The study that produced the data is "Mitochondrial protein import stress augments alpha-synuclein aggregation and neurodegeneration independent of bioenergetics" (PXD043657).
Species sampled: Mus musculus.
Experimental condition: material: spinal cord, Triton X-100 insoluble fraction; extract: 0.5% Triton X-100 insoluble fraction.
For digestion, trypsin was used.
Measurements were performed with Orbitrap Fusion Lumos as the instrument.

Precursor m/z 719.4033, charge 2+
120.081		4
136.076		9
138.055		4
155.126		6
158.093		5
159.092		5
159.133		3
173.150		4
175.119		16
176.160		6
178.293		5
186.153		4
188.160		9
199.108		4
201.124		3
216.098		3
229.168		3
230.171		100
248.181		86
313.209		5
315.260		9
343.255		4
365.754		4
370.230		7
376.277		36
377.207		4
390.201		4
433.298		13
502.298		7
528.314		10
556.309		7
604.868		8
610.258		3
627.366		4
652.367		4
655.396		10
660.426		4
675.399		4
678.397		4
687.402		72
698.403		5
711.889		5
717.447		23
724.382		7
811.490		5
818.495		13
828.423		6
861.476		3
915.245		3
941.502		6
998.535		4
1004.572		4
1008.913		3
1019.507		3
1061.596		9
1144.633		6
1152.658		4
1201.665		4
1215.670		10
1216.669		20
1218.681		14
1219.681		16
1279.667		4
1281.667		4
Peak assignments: 376.277 (y1 +K[+229.1629]), 433.298 (y2 +G), 660.426 (y5 +GGL), 717.447 (y6 +G), 818.495 (y7 +T), 1004.572 (y8 +W), 1061.596 (y9 +G), 377.207 (b1 +[+229.1629]-M[+15.9949]), 370.230 (b2-CH4SO), 556.309 (b3-CH4SO), 828.423 (b7-CH4SO), 941.502 (b8-CH4SO), 687.402 (precursor-CH4SO(2+)), 159.092 (W immonium), 230.171 (tag ion)
Suggested sequence: [+229.1629]-M[+15.9949]GWTGGGLGK[+229.1629]
Estimated confidence: very strong, 99%
PTMs: a TMT 6/10/11-plex tag on the N-terminus, oxidation on M1 and a TMT 6/10/11-plex tag on K10
Molecular formula: C58[13C]8H106N14[15N]2O17S
Share of listed intensity explained: 45%
Cleavages seen: 7 of 9
Observed mass: 1436.792 Da
Order not shown by the fragments: G6-L8